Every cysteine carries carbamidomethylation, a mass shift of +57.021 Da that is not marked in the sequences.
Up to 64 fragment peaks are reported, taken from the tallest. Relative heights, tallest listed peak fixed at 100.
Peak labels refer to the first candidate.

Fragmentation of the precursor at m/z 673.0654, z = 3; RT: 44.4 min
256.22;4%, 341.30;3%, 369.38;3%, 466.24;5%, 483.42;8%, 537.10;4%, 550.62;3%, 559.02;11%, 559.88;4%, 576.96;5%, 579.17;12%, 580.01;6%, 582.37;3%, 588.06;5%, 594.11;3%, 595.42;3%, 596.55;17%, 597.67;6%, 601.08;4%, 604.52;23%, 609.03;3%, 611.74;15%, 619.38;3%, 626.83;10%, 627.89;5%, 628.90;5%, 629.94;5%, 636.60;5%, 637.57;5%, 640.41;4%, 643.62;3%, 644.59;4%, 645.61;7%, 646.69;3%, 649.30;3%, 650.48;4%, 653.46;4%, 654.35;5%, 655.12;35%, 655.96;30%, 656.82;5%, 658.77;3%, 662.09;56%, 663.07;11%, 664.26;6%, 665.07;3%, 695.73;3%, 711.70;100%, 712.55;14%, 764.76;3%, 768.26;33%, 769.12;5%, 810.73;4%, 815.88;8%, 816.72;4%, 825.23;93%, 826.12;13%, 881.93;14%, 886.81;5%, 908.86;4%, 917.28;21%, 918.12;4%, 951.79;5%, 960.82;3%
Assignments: 604.52 = y12++, 662.09 = y13++, 711.70 = y14++, 768.26 = y15++, 825.23 = y16++, 881.93 = y17++, 917.28 = y18++, 611.74 = y18+++, 256.22 = b3+, 369.38 = b4+, 483.42 = b5+, 596.55 = b6+, 597.67 = b6+ isotope
ID: ALAINLVDPAAAPVVIDKAR (0.90)
Monoisotopic mass: 2016.1732 Da | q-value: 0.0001 | Measured neutral mass: 2016.174 Da

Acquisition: enzyme=trypsin. Precursors were fragmented using CID; instrument: LTQ Orbitrap Elite. The fragment scans are low resolution (about ±0.5 m/z).